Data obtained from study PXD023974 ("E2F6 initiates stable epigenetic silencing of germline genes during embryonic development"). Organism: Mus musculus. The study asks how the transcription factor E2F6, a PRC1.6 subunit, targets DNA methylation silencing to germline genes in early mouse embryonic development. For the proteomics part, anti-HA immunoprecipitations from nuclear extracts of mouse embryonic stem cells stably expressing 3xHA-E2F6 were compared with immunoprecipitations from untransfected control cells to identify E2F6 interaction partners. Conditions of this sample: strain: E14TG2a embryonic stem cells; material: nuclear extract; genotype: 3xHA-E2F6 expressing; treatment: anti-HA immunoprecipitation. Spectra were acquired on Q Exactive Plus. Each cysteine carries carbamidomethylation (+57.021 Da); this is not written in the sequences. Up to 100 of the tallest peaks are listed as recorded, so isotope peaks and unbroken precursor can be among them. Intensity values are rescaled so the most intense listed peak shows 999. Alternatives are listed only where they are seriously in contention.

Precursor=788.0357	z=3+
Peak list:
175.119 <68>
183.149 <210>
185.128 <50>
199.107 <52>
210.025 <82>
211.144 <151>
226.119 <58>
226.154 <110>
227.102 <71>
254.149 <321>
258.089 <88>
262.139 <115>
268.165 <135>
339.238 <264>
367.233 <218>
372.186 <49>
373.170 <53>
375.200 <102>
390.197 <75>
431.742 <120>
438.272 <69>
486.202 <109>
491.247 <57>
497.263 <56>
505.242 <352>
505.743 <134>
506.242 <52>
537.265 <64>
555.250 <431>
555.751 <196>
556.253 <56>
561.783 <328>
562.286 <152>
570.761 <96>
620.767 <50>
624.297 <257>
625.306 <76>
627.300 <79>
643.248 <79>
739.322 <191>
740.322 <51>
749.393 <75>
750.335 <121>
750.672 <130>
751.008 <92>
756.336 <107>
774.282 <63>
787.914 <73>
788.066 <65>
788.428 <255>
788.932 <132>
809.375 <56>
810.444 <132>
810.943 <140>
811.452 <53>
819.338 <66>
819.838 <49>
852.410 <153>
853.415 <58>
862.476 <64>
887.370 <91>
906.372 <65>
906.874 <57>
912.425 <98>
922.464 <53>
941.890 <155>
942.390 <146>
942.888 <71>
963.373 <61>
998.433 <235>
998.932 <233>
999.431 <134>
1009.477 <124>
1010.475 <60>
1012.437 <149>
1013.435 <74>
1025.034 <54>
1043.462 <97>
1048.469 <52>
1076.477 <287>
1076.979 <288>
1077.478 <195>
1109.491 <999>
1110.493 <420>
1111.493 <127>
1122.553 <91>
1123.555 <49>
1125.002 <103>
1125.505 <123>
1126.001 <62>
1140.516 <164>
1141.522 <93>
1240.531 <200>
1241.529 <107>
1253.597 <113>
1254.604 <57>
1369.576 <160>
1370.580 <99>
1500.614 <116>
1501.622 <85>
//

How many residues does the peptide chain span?
21 residues in total.

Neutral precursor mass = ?
It comes to 2361.085 Da, via (m/z − 1.00728) × 3.

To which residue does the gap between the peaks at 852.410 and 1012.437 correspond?
The spacing comes out at 160.027. That corresponds to cysteine (C) with carbamidomethylation, residue mass 160.031.

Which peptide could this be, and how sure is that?
#1 LPGVLASSHMEMPCLDSFQDK	99%

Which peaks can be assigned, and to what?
{"1109.49": "y9", "555.25": "y9^2", "1110.49": "y9 isotope", "561.78": "b11^2", "254.15": "internal PGV", "1076.98": "y19^2 isotope", "1076.48": "y19^2", "339.24": "a4", "624.30": "y5", "998.43": "y17^2", "998.93": "y17^2 isotope", "367.23": "b4", "183.15": "a2", "1240.53": "y10", "555.75": "y9^2 isotope", "1077.48": "y19^2 2nd isotope", "739.32": "y6", "1369.58": "y11", "941.89": "y16^2", "852.41": "y7", "562.29": "b11^2 isotope", "211.14": "b2", "1012.44": "y8", "942.39": "y16^2 isotope", "268.17": "b3", "999.43": "y17^2 2nd isotope", "750.67": "y20^3 isotope", "1111.49": "y9 2nd isotope", "1125.51": "y20^2 isotope", "750.34": "y20^3", "431.74": "b9^2", "1500.61": "y12", "262.14": "y2", "1253.60": "b12", "486.20": "internal PCLD", "1241.53": "y10 isotope", "1125.00": "y20^2", "1370.58": "y11 isotope", "751.01": "y20^3 2nd isotope", "1122.55": "b11", "258.09": "internal PC", "1501.62": "y12 isotope", "627.30": "b12^2", "625.31": "y5 isotope", "390.20": "y3", "1013.44": "y8 isotope", "942.89": "y16^2 2nd isotope", "438.27": "internal PGVLA", "819.34": "y13^2", "906.37": "y15^2", "862.48": "b9", "537.27": "y4", "1126.00": "y20^2 2nd isotope", "853.42": "y7 isotope", "906.87": "y15^2 isotope", "1254.60": "b12 isotope", "497.26": "b10^2", "556.25": "y9^2 2nd isotope", "373.17": "y3-17", "740.32": "y6 isotope", "185.13": "internal LA", "620.77": "y10^2", "1123.56": "b11 isotope", "372.19": "y3-18", "819.84": "y13^2 isotope"}